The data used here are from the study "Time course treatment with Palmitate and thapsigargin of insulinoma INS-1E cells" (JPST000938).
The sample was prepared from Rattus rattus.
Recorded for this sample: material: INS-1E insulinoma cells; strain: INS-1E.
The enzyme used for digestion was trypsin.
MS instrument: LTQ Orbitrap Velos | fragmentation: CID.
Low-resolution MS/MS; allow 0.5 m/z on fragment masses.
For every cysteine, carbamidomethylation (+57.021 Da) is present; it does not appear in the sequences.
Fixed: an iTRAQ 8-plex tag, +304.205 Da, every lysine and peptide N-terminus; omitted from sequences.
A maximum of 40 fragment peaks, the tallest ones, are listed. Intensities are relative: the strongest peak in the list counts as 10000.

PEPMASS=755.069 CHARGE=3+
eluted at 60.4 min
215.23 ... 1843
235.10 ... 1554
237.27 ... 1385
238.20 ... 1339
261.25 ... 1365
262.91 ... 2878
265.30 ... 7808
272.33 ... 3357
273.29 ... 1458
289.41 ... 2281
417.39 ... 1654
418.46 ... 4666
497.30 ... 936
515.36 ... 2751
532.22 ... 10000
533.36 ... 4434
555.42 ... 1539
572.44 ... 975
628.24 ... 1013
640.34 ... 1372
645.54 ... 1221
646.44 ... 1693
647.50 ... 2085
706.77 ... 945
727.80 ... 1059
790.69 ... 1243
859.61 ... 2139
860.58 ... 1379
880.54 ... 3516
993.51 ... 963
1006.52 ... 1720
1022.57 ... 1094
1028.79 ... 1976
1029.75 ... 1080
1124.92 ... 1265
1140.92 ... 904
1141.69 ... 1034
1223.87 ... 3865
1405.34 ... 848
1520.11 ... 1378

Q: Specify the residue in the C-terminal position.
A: Arginine, i.e. R.

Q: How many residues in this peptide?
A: It has 16 residues.

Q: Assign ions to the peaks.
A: 289.41: y2; 417.39: y3; 532.22: y4; 645.54: y5; 859.61: y7; 1022.57: y8; 418.46: b1; 880.54: b5; 1140.92: b7; 1520.11: b10; 272.33: y2-17; 515.36: y4-17; 790.69: y13-18^2; 1223.87: b8-18; 533.36: y4 isotope; 860.58: y7 isotope

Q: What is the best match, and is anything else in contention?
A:
1. LTFVDFLTYDVLDQNR	confident, 98%

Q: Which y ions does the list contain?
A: y2, y3, y4, y5, y7 and y8.

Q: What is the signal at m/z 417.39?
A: m/z 417.39 = y3; the last 3 residues (QNR), charge 1+.